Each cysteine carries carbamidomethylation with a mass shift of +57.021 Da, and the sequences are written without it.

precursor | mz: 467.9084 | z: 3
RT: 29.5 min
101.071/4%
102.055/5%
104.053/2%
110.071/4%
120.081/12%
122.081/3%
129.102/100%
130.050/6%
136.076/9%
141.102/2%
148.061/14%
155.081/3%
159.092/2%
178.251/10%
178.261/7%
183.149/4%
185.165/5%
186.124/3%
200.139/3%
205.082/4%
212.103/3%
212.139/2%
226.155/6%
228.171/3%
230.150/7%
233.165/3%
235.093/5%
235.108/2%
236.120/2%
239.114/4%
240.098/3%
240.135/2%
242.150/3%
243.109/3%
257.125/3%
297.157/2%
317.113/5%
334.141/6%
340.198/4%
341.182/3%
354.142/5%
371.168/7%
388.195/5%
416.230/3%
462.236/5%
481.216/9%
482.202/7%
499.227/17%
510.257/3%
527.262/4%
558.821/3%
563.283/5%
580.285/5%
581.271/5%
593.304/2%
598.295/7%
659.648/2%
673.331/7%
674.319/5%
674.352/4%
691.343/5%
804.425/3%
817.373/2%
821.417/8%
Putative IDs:
1. QQNQVLQTKWE, very high
Elemental formula: C61H96N18O20 | Share of listed intensity explained: 35% | Backbone bonds with an ion: 9 of 10 | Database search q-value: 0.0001 | Measured neutral mass: 1400.703 Da
Annotated peaks:
101.071  a1
102.055  E immonium
130.050  y1-H2O
148.061  y1
159.092  W immonium
239.114  b2-H2O
240.098  b2-NH3
257.125  b2
334.141  y2
354.142  b3-NH3
371.168  b3
416.230  int. TKW
462.236  y3
481.216  b4-H2O
482.202  b4-NH3
499.227  b4
563.283  y4
580.285  b5-H2O
581.271  b5-NH3
598.295  b5
673.331  y5-H2O
674.319  y5-NH3
691.343  y5
804.425  y6

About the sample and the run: Sample origin: Homo sapiens. Recorded for this sample: material: cell lysate affinity pull-down; extract: anti-HA pull-down. Proteins were digested with Glu-C. Acquisition details: instrument Orbitrap Fusion Lumos, fragmentation HCD.